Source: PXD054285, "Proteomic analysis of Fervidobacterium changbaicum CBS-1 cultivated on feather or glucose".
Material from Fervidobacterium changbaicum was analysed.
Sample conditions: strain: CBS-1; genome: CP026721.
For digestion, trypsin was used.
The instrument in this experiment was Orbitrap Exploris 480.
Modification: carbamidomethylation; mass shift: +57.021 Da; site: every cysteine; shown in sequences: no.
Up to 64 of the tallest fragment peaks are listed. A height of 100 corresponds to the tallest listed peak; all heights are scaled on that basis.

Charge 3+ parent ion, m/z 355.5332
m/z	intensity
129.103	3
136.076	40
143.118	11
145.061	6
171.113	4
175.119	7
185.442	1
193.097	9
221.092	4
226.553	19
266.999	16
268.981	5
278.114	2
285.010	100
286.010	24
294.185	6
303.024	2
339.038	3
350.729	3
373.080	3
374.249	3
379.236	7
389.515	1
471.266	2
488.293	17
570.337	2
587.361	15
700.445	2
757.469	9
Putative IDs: {"SGYGLVNAKR": 0.99}
Modified residues: none; Elemental formula: C46H77N15O14; Precursor mass error: +0.3 ppm; Explained intensity: 37%; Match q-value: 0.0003; Precursor neutral mass: 1063.578 Da; Residues the ladder does not order: S1-G2, A8-K9
What each peak is: Y immonium (136.08), b2 (145.06), y1 (175.12), internal GYG (278.11), y5^2 (294.19), y6^2 (350.73), y3 (374.25), y7^2 (379.24), y4-17 (471.27), y4 (488.29), y5-17 (570.34), y5 (587.36), y6 (700.45), y7 (757.47)